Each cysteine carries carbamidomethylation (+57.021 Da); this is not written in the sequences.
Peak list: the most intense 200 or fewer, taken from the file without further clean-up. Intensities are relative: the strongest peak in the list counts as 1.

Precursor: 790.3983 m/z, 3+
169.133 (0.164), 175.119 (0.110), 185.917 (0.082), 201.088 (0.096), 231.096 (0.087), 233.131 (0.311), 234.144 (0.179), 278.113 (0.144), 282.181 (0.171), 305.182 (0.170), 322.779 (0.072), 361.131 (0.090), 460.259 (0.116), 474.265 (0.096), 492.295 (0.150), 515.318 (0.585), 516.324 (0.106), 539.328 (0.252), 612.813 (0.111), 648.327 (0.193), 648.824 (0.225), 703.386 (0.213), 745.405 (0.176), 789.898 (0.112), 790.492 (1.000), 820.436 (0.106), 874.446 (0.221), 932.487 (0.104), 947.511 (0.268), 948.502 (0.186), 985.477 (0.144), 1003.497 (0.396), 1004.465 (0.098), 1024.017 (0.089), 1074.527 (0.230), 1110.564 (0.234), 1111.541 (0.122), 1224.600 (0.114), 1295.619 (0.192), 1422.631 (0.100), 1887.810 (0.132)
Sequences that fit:
1. VALAHPNPFYNAAEETEPLASK (99%)
Modified residues: none
Calculated monoisotopic mass: 2368.1699 Da
Precursor error: +1.3 ppm
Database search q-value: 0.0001
Source protein: Eukaryotic translation initiation factor 3 subunit D (ASPBRDRAFT_198517, A0A1L9UB42)
Species: Aspergillus brasiliensis
Precursor neutral mass: 2368.173 Da
Peak labels: AE internal 201.09, ET internal 231.10, y2 234.14, YN internal 278.11, PLA internal 282.18, y3 305.18, b9++ 474.27, b5 492.30, y5 515.32, y5 isotope 516.32, b11++ 612.81, b12++ 648.33, b12++ isotope 648.82, b7 703.39, y7 745.41, y8 874.45, b9 947.51, y9-H2O 985.48, y9 1003.50, b19-H2O++ 1024.02, y10 1074.53, b10 1110.56, b11 1224.60

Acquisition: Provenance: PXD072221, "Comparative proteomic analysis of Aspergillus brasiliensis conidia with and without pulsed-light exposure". The sample was sourced from Aspergillus brasiliensis CBS 101740. Experimental condition: strain: CBS 101740; material: conidia; treatment: untreated control; dose: 0 J/cm2. Peptides were produced with trypsin as the protease. The measurements were made on Q Exactive HF.